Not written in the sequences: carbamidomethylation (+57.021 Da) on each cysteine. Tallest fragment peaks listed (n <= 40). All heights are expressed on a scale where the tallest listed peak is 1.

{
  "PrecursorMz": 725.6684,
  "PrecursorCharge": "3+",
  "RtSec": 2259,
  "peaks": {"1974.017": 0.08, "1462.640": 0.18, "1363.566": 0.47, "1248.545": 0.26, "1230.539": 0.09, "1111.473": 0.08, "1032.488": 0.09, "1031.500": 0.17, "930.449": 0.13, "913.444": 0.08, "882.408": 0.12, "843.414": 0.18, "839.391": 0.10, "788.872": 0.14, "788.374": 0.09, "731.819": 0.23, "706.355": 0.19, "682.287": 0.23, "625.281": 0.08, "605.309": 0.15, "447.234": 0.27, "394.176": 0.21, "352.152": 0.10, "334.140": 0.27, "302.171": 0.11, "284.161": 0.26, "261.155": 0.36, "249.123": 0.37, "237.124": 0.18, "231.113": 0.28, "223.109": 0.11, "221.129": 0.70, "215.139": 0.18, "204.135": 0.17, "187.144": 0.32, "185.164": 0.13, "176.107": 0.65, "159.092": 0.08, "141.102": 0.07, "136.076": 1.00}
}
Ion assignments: no assignments
Proposed peptide: unassigned
Observed mass: 2173.983 Da

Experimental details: The sample was prepared from Mus musculus. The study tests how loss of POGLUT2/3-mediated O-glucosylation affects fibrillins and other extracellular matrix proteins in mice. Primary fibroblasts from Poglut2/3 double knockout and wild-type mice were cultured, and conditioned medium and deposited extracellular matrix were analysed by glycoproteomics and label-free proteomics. The digesting enzyme was trypsin. MS/MS on Q Exactive, fragmentation by HCD.